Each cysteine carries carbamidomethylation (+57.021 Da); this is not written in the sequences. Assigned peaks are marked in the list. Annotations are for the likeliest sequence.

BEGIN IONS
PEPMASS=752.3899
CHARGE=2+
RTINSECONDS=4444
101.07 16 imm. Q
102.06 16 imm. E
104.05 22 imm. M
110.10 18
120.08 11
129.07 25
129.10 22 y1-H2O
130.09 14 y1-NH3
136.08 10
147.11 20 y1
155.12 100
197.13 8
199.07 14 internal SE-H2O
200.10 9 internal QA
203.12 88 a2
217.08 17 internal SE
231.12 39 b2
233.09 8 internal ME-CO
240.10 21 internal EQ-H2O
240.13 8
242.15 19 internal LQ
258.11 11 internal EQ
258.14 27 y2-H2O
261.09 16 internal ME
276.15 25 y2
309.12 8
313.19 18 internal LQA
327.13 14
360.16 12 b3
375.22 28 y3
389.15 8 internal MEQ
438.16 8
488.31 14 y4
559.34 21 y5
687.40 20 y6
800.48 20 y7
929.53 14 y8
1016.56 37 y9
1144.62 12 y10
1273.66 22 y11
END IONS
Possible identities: {"VMEQSELQALVEK": "99%"}
Monoisotopic mass: 1502.7650 Da
Precursor mass error: +0.1 ppm
Explained intensity: 75%
Bonds covered: 11 of 12
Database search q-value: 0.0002
From protein: Bm7628 (Bm7628, A0A0I9R350)
Residues: 353-365
Organism: Brugia malayi

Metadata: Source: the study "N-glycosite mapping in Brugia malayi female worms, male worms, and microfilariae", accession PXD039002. Organism: Brugia malayi. Recorded for this sample: material: microfilariae; time: microfilariae; treatment: PNGase F deglycosylation in 18O water; extract: total tryptic peptides (no enrichment). Proteins were subjected to digestion with trypsin. The mass spectrometer used was Q Exactive, with HCD as the fragmentation method.